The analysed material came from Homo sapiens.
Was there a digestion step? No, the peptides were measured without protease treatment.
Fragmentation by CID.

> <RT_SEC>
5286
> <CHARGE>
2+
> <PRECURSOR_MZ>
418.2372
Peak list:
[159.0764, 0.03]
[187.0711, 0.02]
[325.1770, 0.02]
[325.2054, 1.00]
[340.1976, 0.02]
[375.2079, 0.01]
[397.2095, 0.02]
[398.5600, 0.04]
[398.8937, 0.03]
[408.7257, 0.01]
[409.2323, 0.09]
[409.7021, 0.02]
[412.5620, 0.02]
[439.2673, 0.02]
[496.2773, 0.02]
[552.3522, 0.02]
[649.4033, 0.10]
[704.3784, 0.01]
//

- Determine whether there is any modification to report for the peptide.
  Nope.

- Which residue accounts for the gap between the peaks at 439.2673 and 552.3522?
  Gap 113.0849: leucine or isoleucine (L/I), residue mass 113.0841.

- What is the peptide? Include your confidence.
  DAPIVAHL
Certainty: near certain, 99%

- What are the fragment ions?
  y3 340.1976, y4 439.2673, y5 552.3522, y6 649.4033, y6(2+) 325.2054, b2 187.0711, b4 397.2095, b5 496.2773, b7 704.3784, a2 159.0764, p-18(2+) 409.2323

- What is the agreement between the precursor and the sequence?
  -0.1 ppm, based on a calculated m/z of 418.2373.